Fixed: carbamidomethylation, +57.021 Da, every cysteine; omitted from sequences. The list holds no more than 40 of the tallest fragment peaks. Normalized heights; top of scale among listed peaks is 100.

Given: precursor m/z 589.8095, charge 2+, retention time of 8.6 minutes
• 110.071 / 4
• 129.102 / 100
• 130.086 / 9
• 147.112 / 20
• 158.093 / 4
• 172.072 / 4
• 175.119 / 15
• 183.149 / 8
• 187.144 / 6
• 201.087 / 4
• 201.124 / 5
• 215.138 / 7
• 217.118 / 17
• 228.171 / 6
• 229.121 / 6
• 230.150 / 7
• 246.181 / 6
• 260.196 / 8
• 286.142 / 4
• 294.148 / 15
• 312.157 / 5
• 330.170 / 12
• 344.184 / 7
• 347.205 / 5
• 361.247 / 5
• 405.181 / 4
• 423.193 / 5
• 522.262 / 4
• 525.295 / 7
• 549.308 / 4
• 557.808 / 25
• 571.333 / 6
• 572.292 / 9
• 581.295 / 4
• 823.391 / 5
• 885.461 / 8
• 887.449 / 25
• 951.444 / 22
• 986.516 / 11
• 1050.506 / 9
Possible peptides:
1. KVGAATEVEM[Oxidation]K - 0.99
Modifications: oxidation on M10; Elemental formula: C49H87N13O18S; Precursor mass error: +2.7 ppm; Share of listed intensity explained: 64%; Bond coverage: 7 of 10; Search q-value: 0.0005; Neutral mass: 1177.604 Da
Annotated peaks: y1-H2O at 129.102, y1-NH3 at 130.086, y1 at 147.112, b2 at 228.171, y2-CH4SO at 230.150, y2 at 294.148, y3-H2O at 405.181, y3 at 423.193, y4 at 522.262, precursor-CH4SO²⁺ at 557.808, precursor-NH3²⁺ at 581.295, y7 at 823.391, b9 at 885.461, y9-CH4SO at 887.449, y9 at 951.444, y10-CH4SO at 986.516, y10 at 1050.506

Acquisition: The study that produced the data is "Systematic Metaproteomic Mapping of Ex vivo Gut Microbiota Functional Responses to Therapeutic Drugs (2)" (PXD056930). Sample details: organism: human gut metagenome; material: feces (ex vivo cultured gut microbiota). The proteins were cleaved with trypsin. Mass spectrometer: Orbitrap Exploris 480. Fragmentation method: HCD.